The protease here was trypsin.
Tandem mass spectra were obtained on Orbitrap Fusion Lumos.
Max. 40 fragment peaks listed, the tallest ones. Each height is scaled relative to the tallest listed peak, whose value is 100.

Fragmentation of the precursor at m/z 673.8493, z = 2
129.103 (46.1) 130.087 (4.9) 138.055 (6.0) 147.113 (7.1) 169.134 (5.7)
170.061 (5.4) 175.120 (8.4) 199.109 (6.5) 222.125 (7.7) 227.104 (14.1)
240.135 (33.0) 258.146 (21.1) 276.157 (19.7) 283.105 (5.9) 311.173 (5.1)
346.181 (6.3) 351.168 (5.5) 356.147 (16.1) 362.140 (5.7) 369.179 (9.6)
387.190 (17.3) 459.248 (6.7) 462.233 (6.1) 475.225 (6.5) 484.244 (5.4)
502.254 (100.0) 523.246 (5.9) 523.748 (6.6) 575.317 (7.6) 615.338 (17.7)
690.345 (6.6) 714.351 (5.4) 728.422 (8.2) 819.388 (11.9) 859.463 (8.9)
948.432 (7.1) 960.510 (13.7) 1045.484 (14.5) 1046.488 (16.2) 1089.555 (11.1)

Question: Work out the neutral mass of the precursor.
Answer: The neutral mass is 1345.684 Da, from (m/z − 1.00728) × 2.

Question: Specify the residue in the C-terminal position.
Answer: K = lysine.

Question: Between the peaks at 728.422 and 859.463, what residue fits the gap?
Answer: Measured gap 131.041 versus residue mass 131.040: a match to methionine (M).

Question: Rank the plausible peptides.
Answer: EKETMIIPEEK
Estimated confidence: very strong, 99%
Alternative assignments: n/a

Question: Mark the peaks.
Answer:
147.113 y1+
276.157 y2+
502.254 y4+
615.338 y5+
728.422 y6+
859.463 y7+
960.510 y8+
1089.555 y9+
258.146 b2+
387.190 b3+
129.103 y1-H2O+
130.087 y1-NH3+
484.244 y4-H2O+
240.135 b2-H2O+
369.179 b3-H2O+
714.351 b6-H2O+
199.109 PE-CO internal
227.104 PE internal
346.181 TMI internal
356.147 PEE internal
362.140 ETM internal
475.225 ETMI internal